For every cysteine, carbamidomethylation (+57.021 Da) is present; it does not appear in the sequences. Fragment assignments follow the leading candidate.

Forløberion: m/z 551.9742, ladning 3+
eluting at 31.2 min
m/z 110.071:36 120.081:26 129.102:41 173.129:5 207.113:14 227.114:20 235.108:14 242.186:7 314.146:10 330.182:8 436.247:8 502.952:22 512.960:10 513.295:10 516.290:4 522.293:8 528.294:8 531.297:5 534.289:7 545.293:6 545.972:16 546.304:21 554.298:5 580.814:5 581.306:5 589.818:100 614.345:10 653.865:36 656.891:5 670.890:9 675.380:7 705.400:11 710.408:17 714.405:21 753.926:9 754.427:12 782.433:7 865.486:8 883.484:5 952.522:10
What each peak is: 110.07 -> Imm-H | 120.08 -> Imm-F | 207.11 -> a(2) | 227.11 -> y(2) | 235.11 -> b(2) | 242.19 -> int. IK | 314.15 -> y(3) | 330.18 -> b(3)-H2O | 436.25 -> y(11)(3+) | 502.95 -> y(13)(3+) | 545.97 -> precursor-H2O(3+) | 546.30 -> precursor-NH3(3+) | 580.81 -> y(10)-H2O(2+) | 581.31 -> y(10)-NH3(2+) | 589.82 -> y(10)(2+) | 614.35 -> b(10)(2+) | 653.87 -> y(11)(2+) | 670.89 -> b(11)(2+) | 705.40 -> b(12)-H2O(2+) | 710.41 -> y(12)(2+) | 714.41 -> b(12)(2+) | 753.93 -> y(13)(2+) | 754.43 -> y(13)(2+) 13C
Proposed peptide: FSIKPQRIEQISHA
P(correct): 0.99
Modified residues: none
Monoisotopic mass: 1652.8998 Da
Matched intensity: 74%
Bond coverage: 7 of 13
Residues the ladder does not order: P5-Q10, H13-A14

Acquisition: Conditions of this sample: run type: standard. Fragmentation method: HCD. Sample: chemically synthesised peptides.